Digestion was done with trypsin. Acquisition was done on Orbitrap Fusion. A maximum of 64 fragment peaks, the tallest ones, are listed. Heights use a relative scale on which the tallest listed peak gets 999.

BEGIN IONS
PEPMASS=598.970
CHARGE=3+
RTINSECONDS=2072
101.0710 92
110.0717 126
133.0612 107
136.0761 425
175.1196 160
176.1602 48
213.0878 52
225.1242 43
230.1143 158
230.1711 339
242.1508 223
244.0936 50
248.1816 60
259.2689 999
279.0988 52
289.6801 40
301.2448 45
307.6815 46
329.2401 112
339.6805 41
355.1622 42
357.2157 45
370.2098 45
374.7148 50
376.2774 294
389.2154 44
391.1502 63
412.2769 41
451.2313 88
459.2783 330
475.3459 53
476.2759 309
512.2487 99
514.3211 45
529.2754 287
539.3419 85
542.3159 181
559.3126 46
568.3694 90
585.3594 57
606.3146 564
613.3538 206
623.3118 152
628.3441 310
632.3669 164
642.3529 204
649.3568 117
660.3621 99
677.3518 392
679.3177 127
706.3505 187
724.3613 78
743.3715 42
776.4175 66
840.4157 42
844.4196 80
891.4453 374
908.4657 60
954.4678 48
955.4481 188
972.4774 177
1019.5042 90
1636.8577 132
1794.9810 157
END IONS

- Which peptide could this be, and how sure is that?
  [+229.1629]-VM[+15.9949]M[+15.9949]TVQTDVPQER
Est. probability: 0.99
Not ruled out: -

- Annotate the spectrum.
  101.0710 (immonium Q); 175.1196 (y1); 230.1711 (intact tag); 301.2448 (a1); 329.2401 (b1); 355.1622 (int(PQE)); 412.2769 (b2-CH4SO); 476.2759 (b2); 512.2487 (y4-NH3); 529.2754 (y4); 559.3126 (b3-CH4SO); 623.3118 (b3); 628.3441 (y5); 660.3621 (b4-CH4SO); 706.3505 (b4-H2O); 724.3613 (b4); 743.3715 (y6); 844.4196 (y7); 954.4678 (y8-H2O); 955.4481 (y8-NH3); 972.4774 (y8)

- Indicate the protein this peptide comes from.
  chorismate mutase (aroH, A3F3H0), residues 90 to 102.

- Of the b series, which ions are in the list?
  b1, b2, b3 and b4.

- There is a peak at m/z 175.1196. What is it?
  The peak at m/z 175.1196 comes from y1, that is, the last residue (R), charge 1+.

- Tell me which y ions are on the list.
  y1, y4, y5, y6, y7 and y8.